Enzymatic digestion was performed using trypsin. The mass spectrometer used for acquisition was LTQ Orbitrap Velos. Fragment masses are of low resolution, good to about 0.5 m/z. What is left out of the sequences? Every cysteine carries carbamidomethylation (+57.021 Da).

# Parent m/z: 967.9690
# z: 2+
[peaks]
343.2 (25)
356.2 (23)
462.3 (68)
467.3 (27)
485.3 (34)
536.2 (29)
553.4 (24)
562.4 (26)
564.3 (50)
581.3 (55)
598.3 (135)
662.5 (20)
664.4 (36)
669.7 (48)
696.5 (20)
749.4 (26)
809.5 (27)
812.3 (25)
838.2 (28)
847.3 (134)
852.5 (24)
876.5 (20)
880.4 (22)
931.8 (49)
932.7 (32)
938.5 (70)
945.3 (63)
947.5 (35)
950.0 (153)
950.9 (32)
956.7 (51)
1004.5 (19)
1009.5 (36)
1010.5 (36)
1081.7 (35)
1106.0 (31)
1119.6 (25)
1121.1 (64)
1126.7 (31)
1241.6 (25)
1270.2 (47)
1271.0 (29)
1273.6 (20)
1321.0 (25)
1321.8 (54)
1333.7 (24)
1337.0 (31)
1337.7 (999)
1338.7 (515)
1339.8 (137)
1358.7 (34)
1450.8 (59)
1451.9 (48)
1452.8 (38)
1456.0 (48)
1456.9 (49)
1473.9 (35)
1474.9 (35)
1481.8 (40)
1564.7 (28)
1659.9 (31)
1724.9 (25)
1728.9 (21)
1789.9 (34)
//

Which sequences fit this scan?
{"LENQLPCAAEFTVWEK": 0.99}

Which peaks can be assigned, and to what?
1337.7: y11, 1338.7: y11 isotope, 598.3: b5, 847.3: y14++, 938.5: y7, 462.3: y3, 1450.8: y12, 581.3: b5-NH3, 1451.9: y12 isotope, 1009.5: y8, 485.3: b4, 1126.7: b10, 1659.9: b14, 467.3: b4-H2O, 809.5: y6, 1273.6: b11